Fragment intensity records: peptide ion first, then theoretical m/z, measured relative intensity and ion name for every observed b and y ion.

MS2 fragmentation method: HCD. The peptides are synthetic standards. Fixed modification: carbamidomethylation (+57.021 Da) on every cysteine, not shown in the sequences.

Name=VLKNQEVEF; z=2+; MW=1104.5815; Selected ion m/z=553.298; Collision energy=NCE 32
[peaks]
166.086 100 y1,
213.160 25 b2,
295.129 15 y2,
341.255 3 b3,
356.703 18 b6++,
394.197 3 y3,
406.237 5 b7++,
455.298 10 b4,
583.356 15 b5,
712.399 60 b6,
811.467 33 b7,
893.436 55 y7,
940.510 13 b8,
1006.520 15 y8
END

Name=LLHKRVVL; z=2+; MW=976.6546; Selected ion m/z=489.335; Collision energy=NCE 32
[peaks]
132.102 2 y1,
227.175 4 b2,
231.170 2 y2,
324.719 3 b5++,
364.234 10 b3,
374.253 4 b6++,
376.250 100 y6++,
423.787 12 b7++,
432.793 30 y7++,
486.340 10 y4,
614.435 44 y5,
648.430 2 b5,
747.499 2 b6,
751.494 49 y6,
864.578 6 y7
END

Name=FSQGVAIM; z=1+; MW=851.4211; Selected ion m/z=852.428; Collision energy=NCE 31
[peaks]
235.108 26 b2,
263.142 15 y2,
334.180 8 y3,
363.166 29 b3,
420.188 100 b4,
519.256 39 b5,
590.293 53 b6,
703.377 11 b7
END

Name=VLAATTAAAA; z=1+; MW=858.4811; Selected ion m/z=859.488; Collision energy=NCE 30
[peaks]
213.160 43 b2,
284.197 100 b3,
355.234 83 b4,
456.282 43 b5,
557.329 44 b6,
628.366 65 b7,
699.404 49 b8
END

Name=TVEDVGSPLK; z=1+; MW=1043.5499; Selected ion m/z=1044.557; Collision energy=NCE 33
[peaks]
147.113 15 y1,
201.123 13 b2,
260.197 9 y2,
330.166 4 b3,
357.250 100 y3,
444.282 27 y4,
445.193 25 b4,
501.303 46 y5,
544.261 6 b5,
600.372 44 y6,
601.283 6 b6,
688.315 8 b7,
715.398 14 y7,
785.368 2 b8,
844.441 15 y8,
898.452 2 b9,
943.509 1 y9
END

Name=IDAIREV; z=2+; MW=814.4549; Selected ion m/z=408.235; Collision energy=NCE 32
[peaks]
118.086 2 y1,
229.118 15 b2,
300.155 3 b3,
403.230 8 y3,
516.314 10 y4,
587.351 69 y5,
698.383 1 b6,
702.378 100 y6
END

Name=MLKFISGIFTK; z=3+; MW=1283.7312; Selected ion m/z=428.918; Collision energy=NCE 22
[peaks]
147.113 8 y1,
198.118 3 y3++,
245.132 11 b2,
248.160 11 y2,
254.660 6 y4++,
283.171 3 y5++,
317.193 4 b5++,
326.687 21 y6++,
360.709 7 b6++,
373.227 4 b3,
395.229 50 y3,
445.762 2 b8++,
508.313 12 y4,
520.295 14 b4,
520.811 63 y9++,
565.334 56 y5,
577.353 100 y10++,
633.379 15 b5,
652.366 76 y6,
720.411 3 b6,
765.451 9 y7,
777.433 19 b7,
890.517 3 b8,
912.519 31 y8
END

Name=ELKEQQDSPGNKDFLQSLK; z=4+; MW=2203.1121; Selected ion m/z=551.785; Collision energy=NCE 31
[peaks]
147.113 12 y1,
243.134 4 b2,
260.197 5 y2,
347.229 8 y3,
416.231 24 y11+++,
445.242 3 y12+++,
475.287 8 y4,
489.785 2 y8++,
500.271 2 b4,
546.806 3 y9++,
575.317 16 y10++,
588.372 5 y5,
623.843 100 y11++,
654.669 5 y17+++,
667.359 32 y12++,
692.364 2 y18+++,
724.873 16 y13++,
735.440 8 y6,
850.467 14 y7,
978.562 4 y8,
1092.605 2 y9,
1149.626 3 y10
END